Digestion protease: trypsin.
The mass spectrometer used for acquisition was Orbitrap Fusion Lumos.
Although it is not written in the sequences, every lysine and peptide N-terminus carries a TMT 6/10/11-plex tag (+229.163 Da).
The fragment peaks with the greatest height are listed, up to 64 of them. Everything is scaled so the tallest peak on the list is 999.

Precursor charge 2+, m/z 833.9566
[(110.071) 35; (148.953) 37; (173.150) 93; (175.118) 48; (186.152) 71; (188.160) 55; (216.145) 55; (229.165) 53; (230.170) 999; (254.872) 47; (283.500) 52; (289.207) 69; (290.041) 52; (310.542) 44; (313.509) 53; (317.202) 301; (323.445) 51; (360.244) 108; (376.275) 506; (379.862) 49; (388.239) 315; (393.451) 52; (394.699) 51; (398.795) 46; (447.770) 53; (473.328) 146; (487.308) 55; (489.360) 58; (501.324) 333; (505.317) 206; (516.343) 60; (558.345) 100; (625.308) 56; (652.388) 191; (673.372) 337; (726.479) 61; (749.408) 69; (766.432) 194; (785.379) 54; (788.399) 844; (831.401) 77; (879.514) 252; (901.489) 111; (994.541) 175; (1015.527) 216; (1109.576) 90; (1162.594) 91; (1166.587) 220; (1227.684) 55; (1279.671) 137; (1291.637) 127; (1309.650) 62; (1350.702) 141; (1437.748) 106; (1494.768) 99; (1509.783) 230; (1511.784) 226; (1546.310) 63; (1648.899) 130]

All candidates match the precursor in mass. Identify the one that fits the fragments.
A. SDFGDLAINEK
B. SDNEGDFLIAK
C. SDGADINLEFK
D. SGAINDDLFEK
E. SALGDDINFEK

The answer is SALGDDINFEK, option E. Compare the matched b and y ions: 6 for A, 4 for B, 8 for C, 10 for D and 20 for E.

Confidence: 99%
Interpreted peaks: 230.170: cleaved tag; 788.399: b6; 376.275: y1; 673.372: b5; 501.324: b3; 388.239: b2; 317.202: b1; 879.514: y5; 1166.587: y8; 1015.527: b8; 505.317: y2; 766.432: y4; 652.388: y3; 994.541: y6; 473.328: a3; 1350.702: y10; 1279.671: y9; 1291.637: b10; 901.489: b7; 360.244: a2; 558.345: b4; 1162.594: b9; 1109.576: y7; 289.207: a1; 749.408: y4-17; 487.308: y2-18